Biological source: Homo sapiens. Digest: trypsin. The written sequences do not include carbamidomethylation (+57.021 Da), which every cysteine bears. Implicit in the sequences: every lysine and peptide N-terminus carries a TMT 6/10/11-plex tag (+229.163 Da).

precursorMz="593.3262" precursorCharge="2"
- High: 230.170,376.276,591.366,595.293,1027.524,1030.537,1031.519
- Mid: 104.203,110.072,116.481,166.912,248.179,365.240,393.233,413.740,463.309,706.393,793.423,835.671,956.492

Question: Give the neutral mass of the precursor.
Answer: 1184.638 Da, calculated as (m/z − 1.00728) × 2.

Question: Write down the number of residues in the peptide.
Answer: It has 7 residues.

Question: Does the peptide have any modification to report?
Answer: The answer is no.

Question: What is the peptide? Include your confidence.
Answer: YSDGASK
Estimated confidence: 90%

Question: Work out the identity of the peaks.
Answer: 376.276 is y(1), 463.309 is y(2), 591.366 is y(4), 706.393 is y(5), 793.423 is y(6), 393.233 is b(1), 595.293 is b(3), 365.240 is a(1), 230.170 is whole tag

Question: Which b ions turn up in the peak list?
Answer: b1 and b3.

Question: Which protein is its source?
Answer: CKLF-like MARVEL transmembrane domain-containing protein 3 (CMTM3, Q96MX0), residues 124 to 130.

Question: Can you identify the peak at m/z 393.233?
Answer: That peak, m/z 393.233, is b(1): the first residue (Y), charge 1+.

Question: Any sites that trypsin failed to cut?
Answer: None.